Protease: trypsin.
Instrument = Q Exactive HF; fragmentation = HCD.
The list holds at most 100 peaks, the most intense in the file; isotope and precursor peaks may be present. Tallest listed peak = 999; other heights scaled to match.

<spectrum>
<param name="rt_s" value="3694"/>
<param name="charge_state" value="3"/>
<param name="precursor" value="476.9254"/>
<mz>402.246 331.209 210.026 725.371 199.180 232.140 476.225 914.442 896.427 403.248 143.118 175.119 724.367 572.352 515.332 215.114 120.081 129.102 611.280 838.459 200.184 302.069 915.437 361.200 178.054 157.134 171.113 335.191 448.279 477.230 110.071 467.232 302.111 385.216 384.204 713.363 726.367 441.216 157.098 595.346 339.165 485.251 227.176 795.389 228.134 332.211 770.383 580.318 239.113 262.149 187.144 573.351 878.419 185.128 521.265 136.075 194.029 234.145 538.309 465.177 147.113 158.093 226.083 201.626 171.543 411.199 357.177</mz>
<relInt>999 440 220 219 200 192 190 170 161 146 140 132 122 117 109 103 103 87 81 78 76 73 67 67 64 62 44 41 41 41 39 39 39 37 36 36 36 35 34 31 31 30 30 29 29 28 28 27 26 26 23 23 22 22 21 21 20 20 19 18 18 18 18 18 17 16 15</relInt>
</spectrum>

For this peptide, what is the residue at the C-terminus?
R, that is, arginine.

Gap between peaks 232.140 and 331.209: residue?
They sit 99.069 apart, and that matches valine (V) (residue mass 99.068).

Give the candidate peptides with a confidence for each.
FVHTLN(deam)GSGLAVGR
How sure: near certain

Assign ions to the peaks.
110.071 immonium H, 120.081 immonium F, 129.102 int VG-CO, 143.118 int GL-CO, 157.098 int VG, 157.134 int LA-CO, 158.093 y1-NH3, 171.113 int GL, 175.119 y1, 185.128 int LA, 201.626 y4^2, 215.114 y2-NH3, 228.134 int AVG, 232.140 y2, 239.113 int HT, 331.209 y3, 332.211 y3 isotope, 384.204 b3, 385.216 y4-NH3, 402.246 y4, 403.248 y4 isotope, 485.251 b4, 515.332 y5, 572.352 y6, 573.351 y6 isotope, 713.363 b6, 770.383 b7, 896.427 b9-H2O, 914.442 b9, 915.437 b9 isotope

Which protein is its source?
Serine--tRNA ligase (serS, A0A3Q8CB08, Liquorilactobacillus hordei), residues 376 to 389 (shared; other genes: 1).

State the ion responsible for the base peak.
Peak m/z 402.246 -> y4: the last 4 residues (AVGR), charge 1+.

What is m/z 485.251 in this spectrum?
Ion: b4. m/z: 485.251. Corresponds to the first 4 residues (FVHT), charge 1+.